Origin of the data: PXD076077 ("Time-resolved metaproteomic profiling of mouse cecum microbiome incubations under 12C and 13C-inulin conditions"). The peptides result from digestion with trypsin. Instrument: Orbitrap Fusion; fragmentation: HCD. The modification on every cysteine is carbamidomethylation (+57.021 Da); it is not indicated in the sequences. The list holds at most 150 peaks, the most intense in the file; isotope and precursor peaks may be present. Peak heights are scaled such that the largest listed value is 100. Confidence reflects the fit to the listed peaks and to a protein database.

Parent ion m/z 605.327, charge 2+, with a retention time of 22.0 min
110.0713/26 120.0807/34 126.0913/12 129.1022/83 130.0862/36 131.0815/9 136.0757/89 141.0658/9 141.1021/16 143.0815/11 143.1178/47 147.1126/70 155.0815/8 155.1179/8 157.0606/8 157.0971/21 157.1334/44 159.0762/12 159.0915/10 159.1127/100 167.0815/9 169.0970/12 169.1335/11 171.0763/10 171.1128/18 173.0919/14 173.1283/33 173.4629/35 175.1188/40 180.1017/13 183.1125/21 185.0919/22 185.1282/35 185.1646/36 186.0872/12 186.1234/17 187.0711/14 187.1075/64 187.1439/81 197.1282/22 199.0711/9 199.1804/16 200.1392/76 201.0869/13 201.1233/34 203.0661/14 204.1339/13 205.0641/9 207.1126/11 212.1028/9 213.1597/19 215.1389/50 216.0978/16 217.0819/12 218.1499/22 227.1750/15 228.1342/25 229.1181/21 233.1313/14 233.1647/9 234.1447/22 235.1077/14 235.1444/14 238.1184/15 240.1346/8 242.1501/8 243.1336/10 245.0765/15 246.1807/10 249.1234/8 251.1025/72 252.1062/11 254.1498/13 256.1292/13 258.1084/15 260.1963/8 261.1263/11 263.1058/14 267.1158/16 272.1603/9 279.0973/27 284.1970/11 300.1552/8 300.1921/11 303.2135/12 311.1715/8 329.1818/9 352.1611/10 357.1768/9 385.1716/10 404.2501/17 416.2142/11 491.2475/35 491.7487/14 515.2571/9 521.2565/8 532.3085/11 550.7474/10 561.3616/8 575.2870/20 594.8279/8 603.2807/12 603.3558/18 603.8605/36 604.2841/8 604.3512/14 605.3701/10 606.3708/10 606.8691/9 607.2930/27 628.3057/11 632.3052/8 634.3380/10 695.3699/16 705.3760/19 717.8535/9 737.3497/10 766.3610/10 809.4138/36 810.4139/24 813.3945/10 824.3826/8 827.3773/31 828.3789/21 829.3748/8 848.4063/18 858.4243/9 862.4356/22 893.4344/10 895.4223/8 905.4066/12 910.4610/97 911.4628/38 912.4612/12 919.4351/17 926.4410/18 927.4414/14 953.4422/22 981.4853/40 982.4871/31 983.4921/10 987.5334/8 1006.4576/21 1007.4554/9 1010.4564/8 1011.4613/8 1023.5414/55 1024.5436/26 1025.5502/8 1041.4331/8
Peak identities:
- y1+ +K, 147.1126
- y2+ +V, 246.1807
- y4+ +TG, 404.2501
- y5+ +Q, 532.3085
- y6+ +Y, 695.3699
- y7+ +N, 809.4138
- y8+ +T, 910.4610
- y9+ +I, 1023.5414
- b2+ +SV, 187.1075
- b3+ +I, 300.1921
- y1-H2O+, 129.1022
- y1-NH3+, 130.0862
- y8-NH3+, 893.4344
- b2-H2O+, 169.0970
- a2+, 159.1127
- int. ITN-H2O, 311.1715
- int. ITN, 329.1818
- immonium Y, 136.0757
- y7+ iso1, 810.4139
- y8+ iso1, 911.4628
- y8+ iso2, 912.4612
- y9+ iso1, 1024.5436
- y9+ iso2, 1025.5502
Call: SVITNYQTGVK (0.99)
PTMs: none
Intensity explained: 28%
Cleavages seen: 8 of 10
Measured neutral mass: 1208.639 Da
Termini: one end was not made by the enzyme